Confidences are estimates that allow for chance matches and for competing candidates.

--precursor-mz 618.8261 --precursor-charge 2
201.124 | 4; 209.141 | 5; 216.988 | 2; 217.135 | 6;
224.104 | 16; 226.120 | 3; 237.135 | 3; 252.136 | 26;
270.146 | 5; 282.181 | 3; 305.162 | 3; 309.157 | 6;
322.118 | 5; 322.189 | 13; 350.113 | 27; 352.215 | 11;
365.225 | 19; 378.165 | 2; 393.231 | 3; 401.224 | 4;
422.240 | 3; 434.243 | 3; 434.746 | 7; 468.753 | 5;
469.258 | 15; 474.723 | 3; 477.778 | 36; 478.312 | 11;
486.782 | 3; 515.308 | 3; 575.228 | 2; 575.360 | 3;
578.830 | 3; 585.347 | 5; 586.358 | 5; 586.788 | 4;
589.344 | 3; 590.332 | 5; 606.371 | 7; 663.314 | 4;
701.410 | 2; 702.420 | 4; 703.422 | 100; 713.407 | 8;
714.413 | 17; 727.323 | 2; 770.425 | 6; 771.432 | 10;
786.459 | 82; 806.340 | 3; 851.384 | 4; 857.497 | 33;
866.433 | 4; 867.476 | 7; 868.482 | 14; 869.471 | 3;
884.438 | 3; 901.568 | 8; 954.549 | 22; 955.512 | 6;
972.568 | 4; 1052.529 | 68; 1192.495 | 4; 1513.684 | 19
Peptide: ALPAT(ph)PQLPSR(+6)
P(correct): 0.99
PTMs: phosphorylation on T5 and a heavy SILAC label on R11 | Chemical formula: C45[13C]6H88N15O18P | Calculated mass: 1235.6371 Da | Precursor error: +0.5 ppm | Intensity explained: 59% | Backbone bonds with an ion: 7 of 10 | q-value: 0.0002 | Neutral mass: 1235.638 Da | Order not shown by the fragments: A1-L2, P9-R11
Marked peaks: 703.422 [y6], 786.459 [y7-H3PO4], 1052.529 [y9], 477.778 [y9-H3PO4(2+)], 857.497 [y8-H3PO4], 350.113 [PAT(ph) internal], 954.549 [y9-H3PO4], 365.225 [y3], 478.312 [y4], 352.215 [y6(2+)], 606.371 [y5], 866.433 [y7-H2O], 884.438 [y7], 589.344 [y5-NH3], 226.120 [PQ internal], 282.181 [b3], 575.228 [PAT(ph)PQ internal]

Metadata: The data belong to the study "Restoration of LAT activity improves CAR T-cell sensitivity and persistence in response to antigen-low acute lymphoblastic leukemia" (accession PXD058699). Species sampled: Homo sapiens. For digestion, trypsin was used. Analysis was carried out on Q Exactive HF-X. Multiply charged fragments may be listed at their singly charged m/z, since the data were charge-deconvoluted.